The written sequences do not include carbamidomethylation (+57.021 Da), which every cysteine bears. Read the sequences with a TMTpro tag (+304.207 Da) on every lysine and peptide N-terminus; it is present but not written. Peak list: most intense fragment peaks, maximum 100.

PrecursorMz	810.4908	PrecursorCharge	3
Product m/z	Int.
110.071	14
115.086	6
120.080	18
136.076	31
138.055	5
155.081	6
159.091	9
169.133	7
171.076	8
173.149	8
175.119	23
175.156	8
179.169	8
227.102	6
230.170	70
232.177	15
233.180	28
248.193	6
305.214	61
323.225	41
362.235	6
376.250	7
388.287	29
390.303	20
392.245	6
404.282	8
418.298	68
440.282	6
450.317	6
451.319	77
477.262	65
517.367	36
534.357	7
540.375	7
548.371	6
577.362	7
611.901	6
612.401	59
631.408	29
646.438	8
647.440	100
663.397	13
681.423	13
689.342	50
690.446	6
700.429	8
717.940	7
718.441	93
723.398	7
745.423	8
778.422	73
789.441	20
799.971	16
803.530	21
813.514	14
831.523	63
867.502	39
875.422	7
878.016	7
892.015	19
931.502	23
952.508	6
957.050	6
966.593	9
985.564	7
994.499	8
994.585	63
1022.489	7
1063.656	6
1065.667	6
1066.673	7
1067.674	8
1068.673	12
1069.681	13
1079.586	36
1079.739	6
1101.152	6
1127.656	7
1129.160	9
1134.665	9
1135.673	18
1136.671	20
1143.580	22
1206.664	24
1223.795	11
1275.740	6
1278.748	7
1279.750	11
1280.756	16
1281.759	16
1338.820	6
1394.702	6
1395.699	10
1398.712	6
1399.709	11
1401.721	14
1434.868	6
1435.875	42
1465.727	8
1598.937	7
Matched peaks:
451.319 → y1
647.440 → y3
1079.739 → y4
540.375 → y4^2
1223.795 → y6
612.401 → y6^2
1338.820 → y7
1435.875 → y8
1598.937 → y9
799.971 → y9^2
957.050 → y12^2
418.298 → b1
517.367 → b2
631.408 → b3
718.441 → b4
831.523 → b5
994.585 → b6
1206.664 → b8
892.015 → b11^2
700.429 → b4-H2O
813.514 → b5-H2O
390.303 → a1
690.446 → a4
803.530 → a5
966.593 → a6
577.362 → internal-GSK
789.441 → internal-PDGSK
136.076 → immonium Y
305.214 → cleaved tag
ID: LVNSLYPDGSKPVK (confidence 99%)
Modifications: only the fixed ones
Chemical formula: C93[13C]21H188N20[15N]6O30
Error: -0.2 ppm
Protein: Transgelin (TAGLN, Q01995)
Species: Homo sapiens
Measured neutral mass: 2428.451 Da
Residues whose order the peaks leave open: G9-S10, P12-V13

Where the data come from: Organism of origin: Homo sapiens. Proteins were proteolysed with trypsin. Acquisition details: instrument Orbitrap Exploris 480, fragmentation HCD.